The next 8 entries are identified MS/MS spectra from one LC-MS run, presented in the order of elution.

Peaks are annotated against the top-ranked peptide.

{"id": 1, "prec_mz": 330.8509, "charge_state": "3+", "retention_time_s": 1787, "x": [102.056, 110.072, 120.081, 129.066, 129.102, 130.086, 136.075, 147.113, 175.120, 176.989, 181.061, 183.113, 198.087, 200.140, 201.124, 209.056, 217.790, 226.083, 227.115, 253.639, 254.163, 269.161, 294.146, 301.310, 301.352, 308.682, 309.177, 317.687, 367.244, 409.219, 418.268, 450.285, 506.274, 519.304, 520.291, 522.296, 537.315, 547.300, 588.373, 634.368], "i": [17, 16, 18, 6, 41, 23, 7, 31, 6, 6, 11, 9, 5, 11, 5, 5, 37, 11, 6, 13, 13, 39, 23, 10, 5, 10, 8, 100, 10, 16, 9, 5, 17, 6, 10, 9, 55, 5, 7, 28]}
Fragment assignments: 147.113 is y1 +K | 450.285 is y3 +RF | 537.315 is y4 +S | 269.161 is y4 2+ | 634.368 is y5 +P | 317.687 is y5 2+ | 129.102 is y1-H2O | 130.086 is y1-NH3 | 519.304 is y4-H2O | 520.291 is y4-NH3 | 308.682 is y5-H2O 2+ | 309.177 is y5-NH3 2+ | 226.083 is b2-H2O | 102.056 is a1 | 120.081 is imm(F)
Plausible peptides:
1. ENLPSRFK - 99%
Calculated monoisotopic mass: 989.5294 Da
Bond coverage: 4 of 7
Protein's organism: Mus musculus
Stretches of unproven order: E1-L3, R6-F7

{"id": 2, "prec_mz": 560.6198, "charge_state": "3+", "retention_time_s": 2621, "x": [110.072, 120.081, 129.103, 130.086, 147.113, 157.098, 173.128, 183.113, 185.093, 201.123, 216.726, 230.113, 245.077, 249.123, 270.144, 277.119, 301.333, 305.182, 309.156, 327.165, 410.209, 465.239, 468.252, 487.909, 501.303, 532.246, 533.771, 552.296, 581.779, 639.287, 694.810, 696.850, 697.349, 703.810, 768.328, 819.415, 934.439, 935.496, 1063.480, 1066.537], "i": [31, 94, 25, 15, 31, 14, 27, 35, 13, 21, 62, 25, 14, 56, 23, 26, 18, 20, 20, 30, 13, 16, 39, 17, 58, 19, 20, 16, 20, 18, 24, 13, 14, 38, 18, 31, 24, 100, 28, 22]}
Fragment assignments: 147.113 is y1 +K | 305.182 is y3 +SA | 501.303 is y5 +PV | 935.496 is y9 | 468.252 is y9 2+ | 1066.537 is y10 +M | 533.771 is y10 2+ | 696.850 is y13 2+ +PTQ | 201.123 is b2 +LS | 129.103 is y1-H2O | 130.086 is y1-NH3 | 183.113 is b2-H2O | 270.144 is b3-H2O | 173.128 is a2 | 309.156 is int PTQ-H2O | 327.165 is int PTQ | 110.072 is imm(H) | 697.349 is y13 2+ isotope
Plausible peptides:
1. LSSPTQMPEAHPVSAK - 90%
Calculated monoisotopic mass: 1678.8349 Da
Bond coverage: 7 of 15
Protein's organism: Mus musculus
Stretches of unproven order: L1-S2, P4-Q6, P8-H11, P12-V13, S14-A15

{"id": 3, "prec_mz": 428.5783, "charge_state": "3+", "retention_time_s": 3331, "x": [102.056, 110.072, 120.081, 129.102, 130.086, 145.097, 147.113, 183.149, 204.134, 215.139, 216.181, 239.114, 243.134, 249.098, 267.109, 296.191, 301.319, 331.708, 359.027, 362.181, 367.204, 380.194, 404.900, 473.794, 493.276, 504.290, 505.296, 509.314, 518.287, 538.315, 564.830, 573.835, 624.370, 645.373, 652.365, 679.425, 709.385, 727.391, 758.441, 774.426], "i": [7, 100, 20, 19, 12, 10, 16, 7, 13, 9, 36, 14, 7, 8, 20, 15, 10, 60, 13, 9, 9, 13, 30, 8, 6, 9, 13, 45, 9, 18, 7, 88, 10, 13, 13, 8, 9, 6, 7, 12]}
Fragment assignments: 331.708 is y5 2+ | 509.314 is y8 2+ +LEL | 267.109 is b2 +EH | 380.194 is b3 +L | 645.373 is y5-NH3 | 249.098 is b2-H2O | 362.181 is b3-H2O | 102.056 is a1 | 239.114 is a2 | 215.139 is int LE-CO | 243.134 is int LE | 493.276 is int HLEL | 110.072 is imm(H) | 120.081 is imm(F)
Plausible peptides:
1. EHLELFARLR - 85%
Calculated monoisotopic mass: 1282.7146 Da
Bond coverage: 3 of 9
Protein's organism: Mus musculus
Stretches of unproven order: E1-H2, E4-L5, F6-R10

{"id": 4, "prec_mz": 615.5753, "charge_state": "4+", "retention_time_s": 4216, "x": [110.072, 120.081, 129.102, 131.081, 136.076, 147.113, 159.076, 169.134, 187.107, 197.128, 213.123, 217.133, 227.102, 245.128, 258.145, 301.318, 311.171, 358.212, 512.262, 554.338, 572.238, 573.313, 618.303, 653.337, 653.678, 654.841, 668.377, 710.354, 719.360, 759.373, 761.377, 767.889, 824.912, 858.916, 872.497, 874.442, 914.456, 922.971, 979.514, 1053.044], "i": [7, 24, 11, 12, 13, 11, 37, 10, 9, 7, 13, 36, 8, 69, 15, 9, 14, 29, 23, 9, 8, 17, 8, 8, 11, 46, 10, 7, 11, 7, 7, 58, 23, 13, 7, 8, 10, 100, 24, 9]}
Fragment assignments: 147.113 is y1 +K | 573.313 is y10 2+ | 654.841 is y11 2+ +Y | 719.360 is y12 2+ +E | 767.889 is y13 2+ +P | 512.262 is y13 3+ | 824.912 is y14 2+ +N | 874.442 is y15 2+ +V | 922.971 is y16 2+ +P | 979.514 is y17 2+ +L | 1053.044 is y18 2+ +F | 159.076 is b2 +SA | 258.145 is b3 +V | 129.102 is y1-H2O | 710.354 is y12-H2O 2+ | 759.373 is y13-NH3 2+ | 914.456 is y16-NH3 2+ | 131.081 is a2 | 169.134 is int VP-CO | 197.128 is int VP | 217.133 is int PF-CO | 227.102 is int PE | 245.128 is int PF | 311.171 is int PVN | 358.212 is int PFL | 668.377 is int PFLPVN | 120.081 is imm(F) | 136.076 is imm(Y)
Plausible peptides:
1. SAVPFLPVNPEYSATRNQGRQK - 99%
Calculated monoisotopic mass: 2458.2717 Da
Bond coverage: 12 of 21
Protein's organism: Mus musculus
Stretches of unproven order: S1-A2, S13-Q21

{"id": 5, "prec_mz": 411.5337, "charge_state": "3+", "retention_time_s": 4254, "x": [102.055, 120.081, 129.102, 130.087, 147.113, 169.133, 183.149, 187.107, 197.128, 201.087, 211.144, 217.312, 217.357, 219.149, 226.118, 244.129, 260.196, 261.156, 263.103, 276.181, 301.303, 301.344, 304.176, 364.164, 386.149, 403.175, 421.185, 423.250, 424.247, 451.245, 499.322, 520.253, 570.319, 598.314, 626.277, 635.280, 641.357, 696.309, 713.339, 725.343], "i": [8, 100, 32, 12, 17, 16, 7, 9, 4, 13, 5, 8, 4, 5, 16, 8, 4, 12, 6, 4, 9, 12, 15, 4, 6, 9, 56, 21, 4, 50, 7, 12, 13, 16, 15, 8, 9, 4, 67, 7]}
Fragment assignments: 147.113 is y1 +K | 261.156 is y2 +N | 364.164 is y3 +C | 421.185 is y4 +G | 520.253 is y5 +V | 635.280 is y6 +D | 304.176 is b2 +RF | 451.245 is b3 +F | 598.314 is b4 +F | 713.339 is b5 +D | 129.102 is y1-H2O | 130.087 is y1-NH3 | 244.129 is y2-NH3 | 403.175 is y4-H2O | 696.309 is b5-NH3 | 276.181 is a2 | 423.250 is a3 | 570.319 is a4 | 263.103 is int FD | 120.081 is imm(F)
Plausible peptides:
1. RFFFDVGCNK - 99%
Calculated monoisotopic mass: 1231.5808 Da
Bond coverage: 8 of 9
Protein's organism: Mus musculus
Stretches of unproven order: R1-F2

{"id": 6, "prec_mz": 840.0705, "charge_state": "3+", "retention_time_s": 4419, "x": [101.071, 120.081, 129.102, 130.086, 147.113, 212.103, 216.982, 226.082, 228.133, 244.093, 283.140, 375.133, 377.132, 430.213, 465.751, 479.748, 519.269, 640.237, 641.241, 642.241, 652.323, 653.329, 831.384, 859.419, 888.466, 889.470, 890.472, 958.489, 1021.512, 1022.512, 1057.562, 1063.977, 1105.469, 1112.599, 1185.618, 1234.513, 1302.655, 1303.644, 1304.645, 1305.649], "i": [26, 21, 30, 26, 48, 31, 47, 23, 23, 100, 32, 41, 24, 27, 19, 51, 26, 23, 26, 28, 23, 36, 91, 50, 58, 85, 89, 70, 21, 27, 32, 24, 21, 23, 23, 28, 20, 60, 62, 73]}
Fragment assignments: 147.113 is y1 +K | 1105.469 is y9 | 1234.513 is y10 +E | 519.269 is b4 | 859.419 is b7 +PWG | 430.213 is b7 2+ | 958.489 is b8 +V | 479.748 is b8 2+ | 1057.562 is b9 +V | 1185.618 is b10 +Q | 129.102 is y1-H2O | 130.086 is y1-NH3 | 101.071 is imm(Q) | 120.081 is imm(F)
Plausible peptides:
1. ARQYPWGVVQVENENHCDFVK - 90%
Calculated monoisotopic mass: 2517.1859 Da
Bond coverage: 8 of 20
Stretches of unproven order: A1-Y4, P5-G7, N13-V20

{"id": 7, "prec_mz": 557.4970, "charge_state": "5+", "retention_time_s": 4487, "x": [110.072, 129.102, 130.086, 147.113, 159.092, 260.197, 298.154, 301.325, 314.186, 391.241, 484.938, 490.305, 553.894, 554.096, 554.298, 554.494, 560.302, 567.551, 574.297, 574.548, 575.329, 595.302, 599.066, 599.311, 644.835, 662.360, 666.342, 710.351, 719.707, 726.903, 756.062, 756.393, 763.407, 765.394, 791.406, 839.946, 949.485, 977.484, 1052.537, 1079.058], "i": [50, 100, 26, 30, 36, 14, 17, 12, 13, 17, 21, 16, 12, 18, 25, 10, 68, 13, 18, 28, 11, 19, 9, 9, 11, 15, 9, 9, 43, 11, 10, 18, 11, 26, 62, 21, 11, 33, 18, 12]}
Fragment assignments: 147.113 is y1 +K | 260.197 is y2 +L | 391.241 is y3 +M | 490.305 is y4 +V | 314.186 is y5 2+ +H | 726.903 is y13 2+ | 484.938 is y13 3+ | 839.946 is y15 2+ +PE | 560.302 is y15 3+ | 575.329 is b5 | 662.360 is b6 +S | 791.406 is b7 +E | 977.484 is b8 +W | 666.342 is b11 2+ +KPE | 1079.058 is b19 2+ | 719.707 is b19 3+ | 765.394 is b20 3+ +H | 129.102 is y1-H2O | 130.086 is y1-NH3 | 763.407 is a7 | 949.485 is a8 | 553.894 is p-H2O 5+ | 554.096 is p-NH3 5+ | 110.072 is imm(H) | 159.092 is imm(W) | 554.298 is p-NH3 5+ isotope | 554.494 is p-NH3 5+ 2nd isotope
Plausible peptides:
1. YRALASEWKPEIRLPSGSDHVMLK - 90%
Calculated monoisotopic mass: 2782.4589 Da
Bond coverage: 11 of 23
Protein's organism: Mus musculus
Stretches of unproven order: Y1-A5, P10-E11, I12-D19

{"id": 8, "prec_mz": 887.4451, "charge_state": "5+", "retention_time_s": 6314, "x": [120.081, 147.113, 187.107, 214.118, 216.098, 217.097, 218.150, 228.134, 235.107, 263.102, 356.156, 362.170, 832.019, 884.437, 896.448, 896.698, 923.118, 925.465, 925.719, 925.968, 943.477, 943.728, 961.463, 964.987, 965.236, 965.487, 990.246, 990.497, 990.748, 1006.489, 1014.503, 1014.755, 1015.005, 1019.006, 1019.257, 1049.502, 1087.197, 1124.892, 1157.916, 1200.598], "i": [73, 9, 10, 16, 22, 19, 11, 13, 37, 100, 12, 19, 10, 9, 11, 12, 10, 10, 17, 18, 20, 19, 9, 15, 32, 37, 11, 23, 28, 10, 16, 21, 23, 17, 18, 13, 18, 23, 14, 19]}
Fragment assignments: 147.113 is y1 +K | 218.150 is y2 +A | 923.118 is y24 3+ | 1006.489 is y26 3+ +HI | 1049.502 is y27 3+ +E | 1087.197 is y28 3+ +I | 1124.892 is y29 3+ +L | 1157.916 is y30 3+ +V | 1200.598 is y31 3+ +Q | 263.102 is b2 +FD | 362.170 is b3 +V | 235.107 is a2 | 214.118 is int VN | 216.098 is int NT | 228.134 is int VQ | 120.081 is imm(F)
Plausible peptides:
1. FDVNTSAVQVLIEHIGNLDRAYEFAERCNEPAVWSQLAK - 90%
Calculated monoisotopic mass: 4432.1910 Da
Bond coverage: 11 of 38
Stretches of unproven order: F1-D2, N4-V8, H14-I15, G16-L37

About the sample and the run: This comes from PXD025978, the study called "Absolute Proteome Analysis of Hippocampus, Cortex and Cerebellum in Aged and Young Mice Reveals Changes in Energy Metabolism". Organism(s): Mus musculus. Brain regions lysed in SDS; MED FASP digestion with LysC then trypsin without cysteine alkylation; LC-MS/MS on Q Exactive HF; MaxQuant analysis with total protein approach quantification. Sample details: strain: C57BL/10J; extract: SDS lysate, MED FASP LysC and trypsin digest. Enzyme used for proteolysis: trypsin. Acquisition: HCD on Q Exactive HF.